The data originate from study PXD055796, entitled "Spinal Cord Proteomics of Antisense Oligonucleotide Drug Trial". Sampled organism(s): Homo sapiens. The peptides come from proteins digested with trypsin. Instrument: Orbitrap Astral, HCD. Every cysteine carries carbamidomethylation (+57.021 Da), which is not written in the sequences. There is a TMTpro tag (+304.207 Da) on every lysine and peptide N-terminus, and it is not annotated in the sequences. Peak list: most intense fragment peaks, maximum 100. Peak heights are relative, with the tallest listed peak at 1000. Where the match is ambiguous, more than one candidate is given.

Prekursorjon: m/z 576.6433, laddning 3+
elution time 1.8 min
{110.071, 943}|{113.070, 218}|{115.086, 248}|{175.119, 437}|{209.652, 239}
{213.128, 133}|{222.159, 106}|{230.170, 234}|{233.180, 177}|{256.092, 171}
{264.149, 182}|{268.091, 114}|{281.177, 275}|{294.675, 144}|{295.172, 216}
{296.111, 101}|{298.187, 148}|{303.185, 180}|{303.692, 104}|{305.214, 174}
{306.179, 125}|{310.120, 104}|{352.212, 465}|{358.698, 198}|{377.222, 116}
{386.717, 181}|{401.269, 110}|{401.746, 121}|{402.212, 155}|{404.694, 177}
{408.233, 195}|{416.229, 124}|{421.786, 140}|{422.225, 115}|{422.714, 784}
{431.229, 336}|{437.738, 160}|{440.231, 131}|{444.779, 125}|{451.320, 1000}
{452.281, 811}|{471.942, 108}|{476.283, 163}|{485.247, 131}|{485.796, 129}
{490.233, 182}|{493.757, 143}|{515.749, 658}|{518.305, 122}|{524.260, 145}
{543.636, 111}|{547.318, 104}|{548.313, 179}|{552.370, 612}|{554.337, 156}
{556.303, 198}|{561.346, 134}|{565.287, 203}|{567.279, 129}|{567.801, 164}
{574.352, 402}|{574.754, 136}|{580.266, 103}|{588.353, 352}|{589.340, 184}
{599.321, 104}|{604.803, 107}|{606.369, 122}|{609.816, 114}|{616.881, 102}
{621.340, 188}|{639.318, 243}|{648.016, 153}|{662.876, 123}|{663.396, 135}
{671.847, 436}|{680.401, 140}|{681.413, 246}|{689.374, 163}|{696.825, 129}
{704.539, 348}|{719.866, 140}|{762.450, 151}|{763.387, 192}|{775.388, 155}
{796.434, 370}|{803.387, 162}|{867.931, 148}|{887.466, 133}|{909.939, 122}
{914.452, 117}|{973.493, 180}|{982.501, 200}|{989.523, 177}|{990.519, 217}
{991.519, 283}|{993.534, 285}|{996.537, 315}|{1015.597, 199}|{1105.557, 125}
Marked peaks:
110.07  imm H
295.17  b2++
305.21  whole tag
422.23  b4-H2O++
422.71  b4-NH3++
431.23  b4++
451.32  y1
452.28  b1
515.75  b6-NH3++
524.26  b6++
552.37  y2
561.35  a2
580.27  b7-NH3++
589.34  b2
663.40  y3-H2O
681.41  y3
796.43  y4
982.50  y6
Matches: {"FHR[Deamidated]DADETK": "90%"}
PTMs: citrullination on R3
Chemical formula: C63[13C]14H120N16[15N]4O24
Precursor error: -3.2 ppm
Explained intensity: 33%
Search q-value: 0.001
Protein: Spectrin alpha chain, non-erythrocytic 1 (SPTAN1, Q13813)
Position in protein: 1238-1246
Organism: Homo sapiens
Observed mass: 1726.908 Da
Order not shown by the fragments: none